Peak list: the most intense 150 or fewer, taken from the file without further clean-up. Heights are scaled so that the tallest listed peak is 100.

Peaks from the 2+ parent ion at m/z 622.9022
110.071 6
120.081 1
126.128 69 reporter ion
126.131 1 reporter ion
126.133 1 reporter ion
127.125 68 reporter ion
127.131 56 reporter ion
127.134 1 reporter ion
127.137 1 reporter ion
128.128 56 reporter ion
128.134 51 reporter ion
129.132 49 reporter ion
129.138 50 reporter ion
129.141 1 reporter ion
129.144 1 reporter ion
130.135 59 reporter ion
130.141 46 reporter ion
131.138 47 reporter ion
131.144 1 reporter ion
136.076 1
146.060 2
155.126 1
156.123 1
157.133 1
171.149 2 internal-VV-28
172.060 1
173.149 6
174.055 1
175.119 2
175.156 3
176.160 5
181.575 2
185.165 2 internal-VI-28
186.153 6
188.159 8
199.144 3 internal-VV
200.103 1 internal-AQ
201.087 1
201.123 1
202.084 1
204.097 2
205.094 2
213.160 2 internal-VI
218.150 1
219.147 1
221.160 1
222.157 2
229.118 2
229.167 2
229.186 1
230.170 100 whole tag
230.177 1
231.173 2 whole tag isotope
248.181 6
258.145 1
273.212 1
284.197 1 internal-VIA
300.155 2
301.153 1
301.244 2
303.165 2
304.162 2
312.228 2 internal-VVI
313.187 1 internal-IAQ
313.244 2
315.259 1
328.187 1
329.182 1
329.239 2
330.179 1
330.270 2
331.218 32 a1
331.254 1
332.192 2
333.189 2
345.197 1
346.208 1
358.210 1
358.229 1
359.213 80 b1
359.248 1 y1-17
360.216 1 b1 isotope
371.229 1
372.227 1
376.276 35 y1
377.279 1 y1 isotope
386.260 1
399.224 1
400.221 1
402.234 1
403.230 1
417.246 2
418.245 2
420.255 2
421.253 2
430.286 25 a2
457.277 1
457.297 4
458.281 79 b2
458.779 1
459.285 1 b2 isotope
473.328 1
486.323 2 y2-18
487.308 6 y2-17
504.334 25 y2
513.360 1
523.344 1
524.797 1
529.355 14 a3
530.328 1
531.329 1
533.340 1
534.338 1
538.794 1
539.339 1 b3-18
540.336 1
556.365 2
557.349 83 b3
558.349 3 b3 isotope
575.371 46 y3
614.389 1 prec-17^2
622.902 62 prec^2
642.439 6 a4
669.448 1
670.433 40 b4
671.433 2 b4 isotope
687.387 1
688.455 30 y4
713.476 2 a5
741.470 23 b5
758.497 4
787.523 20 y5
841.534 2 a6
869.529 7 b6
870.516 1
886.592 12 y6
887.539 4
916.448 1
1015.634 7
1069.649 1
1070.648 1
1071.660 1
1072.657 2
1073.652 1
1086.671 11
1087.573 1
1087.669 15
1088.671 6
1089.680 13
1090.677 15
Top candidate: [TMT6plex]-EVVIAQK[TMT6plex] (prob. 0.99)
Elemental formula: C51[13C]8H103N11[15N]2O15 | Theoretical neutral mass: 1243.7906 Da | Precursor error: -0.6 ppm | Share of listed intensity explained: 86% | Backbone bonds with an ion: 6 of 6 | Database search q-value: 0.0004 | Protein: Protein transport protein Sec31A (Sec31a, Q3UPL0)

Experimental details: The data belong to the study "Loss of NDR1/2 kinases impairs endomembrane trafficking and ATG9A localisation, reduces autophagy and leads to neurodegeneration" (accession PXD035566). Species: Mus musculus. Sample details: strain: C57BL/6J background; material: hippocampus; time: postnatal day 20; extract: total proteome (phospho-enrichment flow-through), high-pH reversed-phase fraction; tmt mix: 5 control and 5 Ndr1/2 double knockout hippocampi; fraction: high-pH fraction 4. Proteolysis: trypsin. Fragment spectra were generated by HCD and measured on Orbitrap Eclipse.